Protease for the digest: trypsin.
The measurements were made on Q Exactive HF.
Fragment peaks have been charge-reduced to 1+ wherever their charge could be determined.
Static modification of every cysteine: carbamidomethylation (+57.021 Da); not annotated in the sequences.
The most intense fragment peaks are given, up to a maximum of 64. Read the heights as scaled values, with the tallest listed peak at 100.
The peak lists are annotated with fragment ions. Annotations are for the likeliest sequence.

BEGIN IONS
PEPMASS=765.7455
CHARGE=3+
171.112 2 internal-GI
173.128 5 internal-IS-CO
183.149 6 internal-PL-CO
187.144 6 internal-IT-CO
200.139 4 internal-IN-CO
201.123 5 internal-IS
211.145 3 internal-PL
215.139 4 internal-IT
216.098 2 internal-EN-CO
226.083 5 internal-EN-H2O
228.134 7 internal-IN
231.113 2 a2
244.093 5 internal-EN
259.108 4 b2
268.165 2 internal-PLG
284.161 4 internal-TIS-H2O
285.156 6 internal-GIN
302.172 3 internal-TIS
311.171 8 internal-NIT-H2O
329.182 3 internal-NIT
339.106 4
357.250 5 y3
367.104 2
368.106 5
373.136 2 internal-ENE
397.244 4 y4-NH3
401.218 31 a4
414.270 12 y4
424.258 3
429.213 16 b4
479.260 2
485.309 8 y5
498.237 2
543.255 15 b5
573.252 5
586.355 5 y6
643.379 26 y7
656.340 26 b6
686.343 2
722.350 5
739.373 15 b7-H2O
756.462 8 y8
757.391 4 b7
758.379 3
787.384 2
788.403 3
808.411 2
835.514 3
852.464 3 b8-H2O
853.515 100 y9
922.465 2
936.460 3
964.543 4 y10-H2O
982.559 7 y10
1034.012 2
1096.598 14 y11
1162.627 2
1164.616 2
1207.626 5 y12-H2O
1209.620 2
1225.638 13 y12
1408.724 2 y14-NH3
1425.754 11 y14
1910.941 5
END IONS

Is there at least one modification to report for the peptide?
Yes. Modification entry: cyclisation to pyroglutamate on the N-terminus.

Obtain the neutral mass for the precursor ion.
Multiplying (m/z − 1.00728) by 3 gives a neutral mass of 2294.215 Da.

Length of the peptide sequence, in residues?
It contains 22 residues.

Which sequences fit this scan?
[-17.0265]-QFGINITISIENEPLGTAGPLK 99%

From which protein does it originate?
Mannose-1-phosphate guanyltransferase (SMACR_07928, A0A8S8ZBS7), residues 70 to 91.

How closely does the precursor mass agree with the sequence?
The theoretical value, m/z 765.7459, yields a relative error of -0.5 ppm.